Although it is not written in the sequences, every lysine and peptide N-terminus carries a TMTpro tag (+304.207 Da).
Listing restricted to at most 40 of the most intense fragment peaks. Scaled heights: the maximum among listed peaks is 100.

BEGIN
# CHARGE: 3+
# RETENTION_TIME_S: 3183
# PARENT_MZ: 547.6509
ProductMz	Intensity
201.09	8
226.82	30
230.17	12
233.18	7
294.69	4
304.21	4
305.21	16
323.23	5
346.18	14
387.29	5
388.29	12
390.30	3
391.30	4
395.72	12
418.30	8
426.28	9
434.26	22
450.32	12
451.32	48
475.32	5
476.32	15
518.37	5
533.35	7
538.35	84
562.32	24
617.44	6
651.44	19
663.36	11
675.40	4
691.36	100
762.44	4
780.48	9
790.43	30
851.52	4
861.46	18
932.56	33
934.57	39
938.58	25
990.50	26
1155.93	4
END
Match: EQEVAEISK [99%]
Modifications: only the fixed ones | Theoretical neutral mass: 1639.9278 Da | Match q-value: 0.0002 | Protein match: Replicative DNA helicase (dnaB, Q6MRN7) | Order taken from the database: none
Annotated peaks: 201.09 internal AE, 305.21 tag ion, 434.26 b1, 451.32 y1, 538.35 y2, 562.32 b2, 651.44 y3, 663.36 a3, 691.36 b3, 762.44 a4, 780.48 y4, 790.43 b4, 851.52 y5, 861.46 b5, 990.50 b6

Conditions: The sample under study is from Bdellovibrio bacteriovorus HD100. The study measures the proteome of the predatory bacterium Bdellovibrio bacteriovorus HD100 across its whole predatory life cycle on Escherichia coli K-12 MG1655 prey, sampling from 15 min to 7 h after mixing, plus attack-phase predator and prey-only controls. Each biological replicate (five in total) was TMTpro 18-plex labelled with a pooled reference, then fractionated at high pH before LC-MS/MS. Sample conditions: strain: HD100 and K-12 MG1655; material: cell pellet; genotype: wild type; medium: Ca/HEPES buffer. Protease: trypsin. Acquired on Orbitrap Fusion Lumos.